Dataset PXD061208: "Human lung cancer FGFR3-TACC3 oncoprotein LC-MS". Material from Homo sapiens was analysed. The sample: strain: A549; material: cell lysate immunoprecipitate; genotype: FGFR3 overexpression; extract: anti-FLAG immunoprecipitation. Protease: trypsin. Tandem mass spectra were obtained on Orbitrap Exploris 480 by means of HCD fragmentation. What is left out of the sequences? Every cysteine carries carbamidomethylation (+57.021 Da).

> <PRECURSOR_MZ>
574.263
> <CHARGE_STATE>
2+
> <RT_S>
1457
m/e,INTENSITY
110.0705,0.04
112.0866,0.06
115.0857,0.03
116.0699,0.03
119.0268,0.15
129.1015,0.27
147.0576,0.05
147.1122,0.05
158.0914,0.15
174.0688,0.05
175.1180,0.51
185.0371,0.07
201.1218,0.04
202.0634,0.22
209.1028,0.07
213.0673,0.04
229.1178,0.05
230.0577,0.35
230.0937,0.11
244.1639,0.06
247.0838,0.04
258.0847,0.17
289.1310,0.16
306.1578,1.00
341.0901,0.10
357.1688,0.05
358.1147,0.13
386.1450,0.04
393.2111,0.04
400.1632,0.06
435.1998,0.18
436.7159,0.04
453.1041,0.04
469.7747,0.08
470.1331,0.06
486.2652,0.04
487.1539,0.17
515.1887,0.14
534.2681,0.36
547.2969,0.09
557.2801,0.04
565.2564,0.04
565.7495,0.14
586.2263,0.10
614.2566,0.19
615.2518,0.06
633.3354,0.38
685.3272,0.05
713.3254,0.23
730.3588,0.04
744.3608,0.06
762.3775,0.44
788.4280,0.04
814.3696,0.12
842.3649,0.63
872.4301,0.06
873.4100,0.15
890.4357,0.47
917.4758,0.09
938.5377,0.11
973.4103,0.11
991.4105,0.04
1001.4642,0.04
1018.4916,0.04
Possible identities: unassigned
Measured neutral mass: 1146.511 Da